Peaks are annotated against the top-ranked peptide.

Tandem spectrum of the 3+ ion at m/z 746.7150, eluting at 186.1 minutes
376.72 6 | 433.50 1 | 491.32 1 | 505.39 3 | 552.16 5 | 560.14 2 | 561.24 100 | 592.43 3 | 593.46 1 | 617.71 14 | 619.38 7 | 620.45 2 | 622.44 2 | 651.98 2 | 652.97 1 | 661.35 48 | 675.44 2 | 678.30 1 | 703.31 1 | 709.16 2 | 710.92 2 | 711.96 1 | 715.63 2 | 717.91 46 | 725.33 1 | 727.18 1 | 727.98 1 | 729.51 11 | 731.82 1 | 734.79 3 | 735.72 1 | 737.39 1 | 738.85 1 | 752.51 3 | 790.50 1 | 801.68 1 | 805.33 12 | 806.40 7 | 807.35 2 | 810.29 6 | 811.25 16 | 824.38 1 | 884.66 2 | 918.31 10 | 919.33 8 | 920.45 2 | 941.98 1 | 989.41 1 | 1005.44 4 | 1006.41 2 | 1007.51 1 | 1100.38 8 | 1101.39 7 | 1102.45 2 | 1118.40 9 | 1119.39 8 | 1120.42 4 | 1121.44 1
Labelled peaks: 505.39: y2, 592.43: y3, 752.51: y4, 376.72: y4++, 561.24: y8++, 617.71: y9++, 661.35: y10++, 619.38: b5, 805.33: b6, 918.31: b7, 1118.40: b9, 651.98: y10-H2O++, 593.46: y3 isotope, 620.45: b5 isotope, 806.40: b6 isotope, 1119.39: b9 isotope
Hits:
  DIQDFWISLPGTLC(cam)SEK(tmt)	99%
Molecular formula: C98[13C]4H157N22[15N]O31S
Calculated mass: 2237.1241 Da
Mass error: -0.4 ppm
Share of listed intensity explained: 59%
Bonds covered: 8 of 16
From protein: Glypican-1 (Gpc1, Q9QZF2)
Position in protein: 387-403
Protein's organism: Mus musculus
Precursor neutral mass: 2237.123 Da
Order taken from the database: D1-F5, P10-L13, E16-K17

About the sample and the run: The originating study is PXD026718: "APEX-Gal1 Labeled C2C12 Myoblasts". Organism(s): Mus musculus. The sample: strain: C2C12; material: myoblast cells; treatment: APEX-galectin-1 proximity labeling; extract: streptavidin enrichment of biotinylated proteins. Protease for the digest: trypsin. MS instrument: Orbitrap Fusion | fragmentation: CID. Fragments were measured at unit resolution, so match them within 0.5 m/z.